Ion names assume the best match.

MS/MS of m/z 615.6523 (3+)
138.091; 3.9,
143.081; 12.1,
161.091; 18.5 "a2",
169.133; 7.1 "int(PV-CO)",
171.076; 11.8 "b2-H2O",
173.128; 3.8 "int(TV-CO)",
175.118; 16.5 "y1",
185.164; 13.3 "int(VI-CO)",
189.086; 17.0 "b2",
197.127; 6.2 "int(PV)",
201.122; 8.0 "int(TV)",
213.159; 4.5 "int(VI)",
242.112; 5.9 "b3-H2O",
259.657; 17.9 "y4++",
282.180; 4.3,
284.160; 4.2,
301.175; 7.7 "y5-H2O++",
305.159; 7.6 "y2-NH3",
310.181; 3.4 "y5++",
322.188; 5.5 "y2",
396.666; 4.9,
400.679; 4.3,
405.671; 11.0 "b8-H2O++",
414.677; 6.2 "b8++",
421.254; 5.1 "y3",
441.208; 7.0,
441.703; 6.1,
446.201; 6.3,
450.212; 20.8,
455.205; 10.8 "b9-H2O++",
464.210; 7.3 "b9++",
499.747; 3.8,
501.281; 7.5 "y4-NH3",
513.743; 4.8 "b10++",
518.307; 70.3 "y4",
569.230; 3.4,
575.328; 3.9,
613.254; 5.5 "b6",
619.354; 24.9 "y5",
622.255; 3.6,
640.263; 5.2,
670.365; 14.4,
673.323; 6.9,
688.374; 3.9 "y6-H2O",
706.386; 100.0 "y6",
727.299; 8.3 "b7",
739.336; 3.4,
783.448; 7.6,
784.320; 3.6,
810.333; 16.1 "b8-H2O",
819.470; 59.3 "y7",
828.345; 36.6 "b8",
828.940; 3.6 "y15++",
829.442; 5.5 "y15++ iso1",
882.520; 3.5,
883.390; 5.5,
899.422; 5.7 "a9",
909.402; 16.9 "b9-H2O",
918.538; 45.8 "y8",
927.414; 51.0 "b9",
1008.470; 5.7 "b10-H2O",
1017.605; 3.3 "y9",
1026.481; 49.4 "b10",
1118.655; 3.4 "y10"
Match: STATDHNTVVISTPVFR - 0.99
Formula: C80H129N23O27 | Monoisotopic mass: 1843.9428 Da | Error: -4.2 ppm | Backbone bonds with an ion: 12 of 16 | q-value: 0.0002 | Protein: histidine kinase (NVIE_021310, A0A060HLN9) | Position in protein: 165-181 | Protein's organism: Nitrososphaera viennensis | Observed mass: 1843.935 Da

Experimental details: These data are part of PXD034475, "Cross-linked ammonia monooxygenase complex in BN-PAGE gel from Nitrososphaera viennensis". Taxonomy: Nitrososphaera viennensis EN76. Sample details: strain: EN76; material: membrane protein complex (ammonia monooxygenase band); treatment: DSSO cross-linking; medium: freshwater medium with ammonium chloride and pyruvate, continuous culture; extract: DDM membrane extract, BN-PAGE band 7. Digestion was done with trypsin. Fragmentation was carried out by HCD, with Q Exactive HF as the instrument.